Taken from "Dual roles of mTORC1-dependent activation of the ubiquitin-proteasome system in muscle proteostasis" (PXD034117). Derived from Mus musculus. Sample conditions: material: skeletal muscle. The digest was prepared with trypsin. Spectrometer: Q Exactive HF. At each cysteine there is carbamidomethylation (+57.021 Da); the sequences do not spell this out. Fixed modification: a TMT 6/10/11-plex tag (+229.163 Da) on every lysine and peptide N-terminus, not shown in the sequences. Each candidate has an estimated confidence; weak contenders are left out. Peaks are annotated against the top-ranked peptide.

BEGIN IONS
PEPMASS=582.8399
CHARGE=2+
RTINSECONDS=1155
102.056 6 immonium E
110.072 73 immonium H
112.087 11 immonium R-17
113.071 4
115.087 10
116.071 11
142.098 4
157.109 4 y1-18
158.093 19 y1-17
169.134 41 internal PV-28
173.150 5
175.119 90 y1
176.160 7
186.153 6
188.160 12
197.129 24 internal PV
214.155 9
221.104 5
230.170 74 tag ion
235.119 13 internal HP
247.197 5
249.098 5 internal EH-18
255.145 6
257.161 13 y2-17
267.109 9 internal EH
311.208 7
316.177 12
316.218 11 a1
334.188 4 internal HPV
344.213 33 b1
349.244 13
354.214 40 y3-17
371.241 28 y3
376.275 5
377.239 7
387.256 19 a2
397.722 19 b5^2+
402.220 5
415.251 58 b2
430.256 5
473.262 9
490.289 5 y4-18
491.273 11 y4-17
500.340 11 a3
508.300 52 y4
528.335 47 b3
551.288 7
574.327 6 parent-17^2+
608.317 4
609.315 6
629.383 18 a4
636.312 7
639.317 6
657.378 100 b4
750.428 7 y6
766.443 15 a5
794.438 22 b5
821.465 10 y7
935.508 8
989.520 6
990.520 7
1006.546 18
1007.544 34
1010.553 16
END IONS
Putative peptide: NAIEHPVR - near certain
Precursor error: +3.3 ppm; Matched intensity: 77%; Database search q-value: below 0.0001; Species: Mus musculus; Residues whose order the peaks leave open: P6-V7